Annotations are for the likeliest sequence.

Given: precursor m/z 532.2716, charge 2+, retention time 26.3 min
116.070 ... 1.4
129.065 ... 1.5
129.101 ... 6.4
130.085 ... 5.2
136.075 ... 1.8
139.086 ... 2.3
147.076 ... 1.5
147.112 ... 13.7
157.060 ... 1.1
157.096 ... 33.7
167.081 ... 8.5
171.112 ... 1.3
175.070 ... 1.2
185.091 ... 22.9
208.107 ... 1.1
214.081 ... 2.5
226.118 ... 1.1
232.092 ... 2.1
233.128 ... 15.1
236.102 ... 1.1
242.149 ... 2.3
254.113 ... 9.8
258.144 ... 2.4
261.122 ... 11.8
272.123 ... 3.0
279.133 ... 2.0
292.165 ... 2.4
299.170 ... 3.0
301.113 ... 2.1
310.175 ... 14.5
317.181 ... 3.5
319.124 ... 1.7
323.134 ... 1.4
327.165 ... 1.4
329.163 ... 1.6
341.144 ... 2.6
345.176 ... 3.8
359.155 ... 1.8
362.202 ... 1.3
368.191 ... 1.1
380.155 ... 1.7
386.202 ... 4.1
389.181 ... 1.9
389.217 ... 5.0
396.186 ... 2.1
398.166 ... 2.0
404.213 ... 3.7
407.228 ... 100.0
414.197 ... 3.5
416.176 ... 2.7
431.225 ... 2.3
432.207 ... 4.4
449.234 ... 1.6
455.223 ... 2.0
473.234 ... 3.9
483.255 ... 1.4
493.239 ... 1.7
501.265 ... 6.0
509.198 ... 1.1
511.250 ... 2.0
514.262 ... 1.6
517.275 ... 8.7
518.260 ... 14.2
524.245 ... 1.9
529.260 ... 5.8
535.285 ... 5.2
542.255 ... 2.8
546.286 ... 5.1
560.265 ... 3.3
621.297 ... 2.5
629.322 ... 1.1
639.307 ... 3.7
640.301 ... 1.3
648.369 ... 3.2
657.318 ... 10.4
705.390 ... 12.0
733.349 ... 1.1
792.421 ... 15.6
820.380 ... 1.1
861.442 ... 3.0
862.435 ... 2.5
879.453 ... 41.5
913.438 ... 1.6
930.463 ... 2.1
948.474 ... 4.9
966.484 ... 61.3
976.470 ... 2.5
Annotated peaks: y1 +K at 147.112; y2 +Y at 310.175; y3 +P at 407.228; y4 +Q at 535.285; y5 +L at 648.369; y6 +G at 705.390; y7 +S at 792.421; y8 +S at 879.453; y9 +S at 966.484; b2 +PS at 185.091; b3 +S at 272.123; b4 +S at 359.155; b5 +G at 416.176; b6 +L at 529.260; b7 +Q at 657.318; y1-H2O at 129.101; y1-NH3 at 130.085; y2-H2O at 292.165; y3-H2O at 389.217; y4-H2O at 517.275; y4-NH3 at 518.260; y8-H2O at 861.442; y8-NH3 at 862.435; y8-H2O++ at 431.225; y9-H2O at 948.474; b2-H2O at 167.081; b3-H2O at 254.113; b4-H2O at 341.144; b5-H2O at 398.166; b6-H2O at 511.250; b7-H2O at 639.307; a2 at 157.096; a6 at 501.265; a7 at 629.322; internal SS-CO at 147.076; internal SS-H2O at 157.060; internal GL at 171.112; internal SS at 175.070; internal SSG-H2O at 214.081; internal QP at 226.118; internal SSG at 232.092; internal PY-CO at 233.128; internal LQ at 242.149; internal SGL at 258.144; internal PY at 261.122; internal GLQ at 299.170; internal SSSG at 319.124; internal SSGL at 345.176; internal SGLQ at 386.202; internal QPY at 389.181; imm. Y at 136.075
What it could be:
1. PSSSGLQPYK (prob. 99%)
Mods: none | Elemental formula: C47H74N12O16 | Theoretical neutral mass: 1062.5346 Da | Precursor mass error: -5.6 ppm | Explained intensity: 87% | Cleavages seen: 9 of 9 | Species: Flavobacterium johnsoniae | Precursor neutral mass: 1062.529 Da

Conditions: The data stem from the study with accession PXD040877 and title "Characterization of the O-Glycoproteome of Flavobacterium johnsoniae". Origin (species): Flavobacterium johnsoniae UW101. The study characterises the O-glycoproteome of the gliding Bacteroidota bacterium Flavobacterium johnsoniae, identifying glycosylation sites and the major glycan structure. Cells were fractionated into membrane (cell envelope), soluble and culture fluid fractions. Each fraction was separated by SDS-PAGE into 12 bands and analysed. Sample conditions: strain: UW101; material: soluble fraction; extract: SDS-PAGE gel bands, trypsin digest. Proteins were cut into peptides with trypsin. Instrument for these spectra: Orbitrap Fusion Lumos.